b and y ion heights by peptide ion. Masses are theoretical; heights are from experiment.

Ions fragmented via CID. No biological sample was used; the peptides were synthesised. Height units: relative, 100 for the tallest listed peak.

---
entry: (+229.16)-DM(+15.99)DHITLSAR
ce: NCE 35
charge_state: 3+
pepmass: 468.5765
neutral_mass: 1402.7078
peaks:
  175.119: 6  # y1+
  246.156: 1  # y2+
  330.706: 3  # y6++
  333.188: 8  # y3+
  345.197: 9  # b1+
  372.663: 70  # b4++
  399.235: 10  # y7++
  429.205: 29  # b5++
  446.272: 27  # y4+
  456.749: 17  # y8++
  479.729: 5  # b6++
  530.266: 12  # y9++
  536.271: 4  # b7++
  547.320: 100  # y5+
  579.787: 5  # b8++
  607.260: 14  # b3+
  615.305: 8  # b9++
  660.404: 27  # y6+
  744.318: 16  # b4+

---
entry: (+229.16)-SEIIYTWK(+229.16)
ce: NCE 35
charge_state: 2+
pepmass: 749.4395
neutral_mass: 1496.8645
peaks:
  317.202: 12  # b1+
  376.276: 33  # y1+
  446.245: 79  # b2+
  559.329: 80  # b3+
  562.355: 48  # y2+
  663.403: 56  # y3+
  672.413: 81  # b4+
  826.466: 100  # y4+
  835.476: 46  # b5+
  936.524: 30  # b6+
  939.550: 72  # y5+
  1052.634: 38  # y6+
  1122.603: 5  # b7+
  1181.677: 13  # y7+

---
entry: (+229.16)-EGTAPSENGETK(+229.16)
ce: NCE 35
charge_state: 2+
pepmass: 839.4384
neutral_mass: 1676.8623
peaks:
  359.213: 27  # b1+
  376.276: 14  # y1+
  416.234: 6  # b2+
  477.323: 31  # y2+
  517.282: 29  # b3+
  545.783: 4  # y8++
  588.319: 56  # b4+
  606.366: 4  # y3+
  663.387: 20  # y4+
  685.372: 2  # b5+
  772.404: 6  # b6+
  777.430: 33  # y5+
  901.446: 20  # b7+
  906.473: 9  # y6+
  993.505: 5  # y7+
  1015.489: 11  # b8+
  1072.511: 8  # b9+
  1090.558: 100  # y8+
  1161.595: 22  # y9+
  1201.553: 22  # b10+
  1262.643: 6  # y10+
  1302.601: 10  # b11+
  1319.664: 43  # y11+